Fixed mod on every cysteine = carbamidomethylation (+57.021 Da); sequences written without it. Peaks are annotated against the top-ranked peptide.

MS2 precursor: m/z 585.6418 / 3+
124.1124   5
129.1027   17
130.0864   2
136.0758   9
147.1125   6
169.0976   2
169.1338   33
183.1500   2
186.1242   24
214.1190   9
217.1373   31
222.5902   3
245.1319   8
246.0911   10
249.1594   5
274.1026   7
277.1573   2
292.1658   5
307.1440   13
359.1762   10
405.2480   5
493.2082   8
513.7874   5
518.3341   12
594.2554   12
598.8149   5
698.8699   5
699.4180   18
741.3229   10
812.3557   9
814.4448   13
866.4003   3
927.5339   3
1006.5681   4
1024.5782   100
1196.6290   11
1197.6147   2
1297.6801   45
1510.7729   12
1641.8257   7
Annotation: 129.1027 = y1-H2O, 130.0864 = y1-NH3, 147.1125 = y1, 186.1242 = int(NV-CO), 214.1190 = int(NV), 217.1373 = a2, 245.1319 = b2, 246.0911 = int(MN), 274.1026 = int(TGD), 359.1762 = b3, 598.8149 = y11(2+), 698.8699 = y13(2+), 699.4180 = y6, 814.4448 = y7, 927.5339 = y8, 1006.5681 = y9-H2O, 1024.5782 = y9, 1196.6290 = y11, 1297.6801 = y12, 1510.7729 = y14, 1641.8257 = y15
Candidate: IMNVTGDPIDERGPIK
Certainty: 99%
Other candidates: none in contention
Chemical formula: C75H127N21O25S | Calculated mass: 1753.9033 Da | Precursor error: +0.2 ppm | Explained intensity: 70% | Backbone bonds with an ion: 10 of 15 | Species: Verticillium dahliae | Observed mass: 1753.904 Da

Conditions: The specimen is from Verticillium dahliae JR2. The study characterises the four velvet proteins of the plant-pathogenic fungus Verticillium dahliae (Vel1, Vel2, Vel3, Vos1) in development, secondary metabolism and tomato infection. For the proteomics part, GFP-tagged velvet proteins were affinity-purified from vegetative mycelium with GFP-Trap beads and compared with free GFP and wild-type controls to find interaction partners. Sample conditions: strain: JR2; material: mycelium; medium: potato dextrose medium; time: 72 h growth; extract: GFP-Trap affinity pull-down. The protease used was trypsin. Instrument for these spectra: Q Exactive HF. Peaks come from MaxQuant's processed lists, in which most multiply charged fragments are given as 1+.